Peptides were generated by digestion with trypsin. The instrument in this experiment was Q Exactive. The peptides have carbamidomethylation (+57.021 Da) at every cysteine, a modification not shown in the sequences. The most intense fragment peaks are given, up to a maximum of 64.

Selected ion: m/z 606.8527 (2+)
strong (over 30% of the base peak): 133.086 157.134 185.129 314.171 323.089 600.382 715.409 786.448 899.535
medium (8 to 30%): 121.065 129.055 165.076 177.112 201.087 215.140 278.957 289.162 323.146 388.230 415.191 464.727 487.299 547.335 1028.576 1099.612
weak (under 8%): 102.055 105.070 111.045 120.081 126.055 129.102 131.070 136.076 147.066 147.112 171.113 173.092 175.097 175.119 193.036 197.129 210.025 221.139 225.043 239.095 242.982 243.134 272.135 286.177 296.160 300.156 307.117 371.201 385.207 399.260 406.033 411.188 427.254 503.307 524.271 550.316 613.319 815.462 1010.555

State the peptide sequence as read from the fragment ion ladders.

The precursor ion (m/z 606.8527, charge 2+) has a neutral mass of 1211.691 Da.

Series: y; read from: C-terminus; start: water plus a proton (19.018):
y1 175.119: +156.101 = R
y2 289.162: +114.043 = N
y3 388.230: +99.068 = V
y4 487.299: +99.069 = V
y5 600.382: +113.083 = L/I
y6 715.409: +115.027 = D
y7 786.448: +71.039 = A
y8 899.535: +113.087 = L/I
y9 1028.576: +129.041 = E
y10 1099.612: +71.036 = A
From the last y ion to the whole peptide (MH+): 113.09 = L/I

From a start of one proton (1.007), the b ions read from the N-terminal end:
b2 185.129: +184.122 = a gap that could be A + L/I
b3 314.171: +129.042 = E
b4 427.254: +113.083 = L/I
b ion 613.319: +186.065 = a gap that could be W, or A + D, or E + G

Calculated mass 1211.687 Da; matched peptide LAELADLVVNR. The mass differences alone cannot distinguish L from I.

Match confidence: 99%
Peak labels: 102.055: imm. E, 157.134: a2, 173.092: internal AE-CO, 175.119: y1, 185.129: b2, 201.087: internal AE, 215.140: internal EL-CO, 243.134: internal EL, 272.135: y2-NH3, 286.177: a3, 289.162: y2, 296.160: b3-H2O, 300.156: internal LAD, 314.171: b3, 371.201: y3-NH3, 385.207: internal AELA, 388.230: y3, 399.260: a4, 427.254: b4, 487.299: y4, 600.382: y5, 613.319: b6, 715.409: y6, 786.448: y7, 899.535: y8, 1010.555: y9-H2O, 1028.576: y9, 1099.612: y10